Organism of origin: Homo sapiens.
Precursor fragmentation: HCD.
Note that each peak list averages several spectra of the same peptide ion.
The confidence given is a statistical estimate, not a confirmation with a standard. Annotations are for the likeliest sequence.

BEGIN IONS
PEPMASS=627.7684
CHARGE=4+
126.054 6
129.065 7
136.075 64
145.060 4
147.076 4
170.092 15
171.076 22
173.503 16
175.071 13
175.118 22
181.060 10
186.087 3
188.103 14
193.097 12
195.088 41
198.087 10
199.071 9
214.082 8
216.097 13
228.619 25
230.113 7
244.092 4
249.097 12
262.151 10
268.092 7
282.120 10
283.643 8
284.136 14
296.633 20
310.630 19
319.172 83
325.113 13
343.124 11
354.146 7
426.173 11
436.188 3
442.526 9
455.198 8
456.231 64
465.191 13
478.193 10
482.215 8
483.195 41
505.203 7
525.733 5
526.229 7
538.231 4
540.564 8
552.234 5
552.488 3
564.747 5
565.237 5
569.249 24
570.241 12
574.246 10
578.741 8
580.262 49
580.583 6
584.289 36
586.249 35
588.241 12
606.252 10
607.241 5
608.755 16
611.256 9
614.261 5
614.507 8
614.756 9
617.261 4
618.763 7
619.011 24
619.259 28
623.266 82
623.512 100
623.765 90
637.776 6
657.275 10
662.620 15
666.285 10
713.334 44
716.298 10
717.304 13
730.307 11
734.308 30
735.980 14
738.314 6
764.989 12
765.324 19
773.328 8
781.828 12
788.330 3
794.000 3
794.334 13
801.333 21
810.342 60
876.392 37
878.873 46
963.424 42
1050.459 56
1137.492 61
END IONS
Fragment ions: [(136.075, "imm. Y"), (145.060, "int SG"), (147.076, "int SS-CO"), (175.071, "int SS"), (175.118, "y1+"), (188.103, "a2+"), (195.088, "int HG"), (198.087, "b2-H2O+"), (199.071, "b2-NH3+"), (216.097, "b2+"), (228.619, "y4++"), (230.113, "int TQ"), (262.151, "y2+"), (282.120, "int HGS"), (283.643, "y5-H2O++"), (284.136, "y5-NH3++"), (319.172, "y3+"), (343.124, "b4-NH3+"), (436.188, "b8-H2O++"), (456.231, "y4+"), (465.191, "b9-NH3++"), (482.215, "y8++"), (505.203, "b5-H2O+"), (525.733, "y9++"), (540.564, "y16+++"), (552.234, "y21++++"), (552.488, "y21++++ isotope"), (569.249, "y10++"), (584.289, "y5+"), (586.249, "y17+++"), (606.252, "b6-H2O+"), (607.241, "b6-NH3+"), (608.755, "b13-H2O++"), (623.266, "p-H2O++++"), (623.512, "p-NH3++++"), (623.765, "p-NH3++++ isotope"), (637.776, "y11++"), (662.620, "y19+++"), (666.285, "y12++"), (713.334, "y6+"), (734.308, "b7-H2O+"), (735.980, "y21+++"), (738.314, "y14++"), (764.989, "y22+++"), (765.324, "y22+++ isotope"), (781.828, "y15++"), (794.000, "y23+++"), (801.333, "y16-H2O++"), (810.342, "y16++"), (876.392, "y7+"), (878.873, "y17++"), (963.424, "y8+"), (1050.459, "y9+"), (1137.492, "y10+")]
Best hit: QSSGYTQHGSGSGHSSSYEQHGSR [99%]
Matched intensity: 72%
Bond coverage: 20 of 23
Protein: Hornerin (HRNR, Q86YZ3)
Organism: Homo sapiens
Stretches of unproven order: G4-Y5, T6-Q7, G11-S12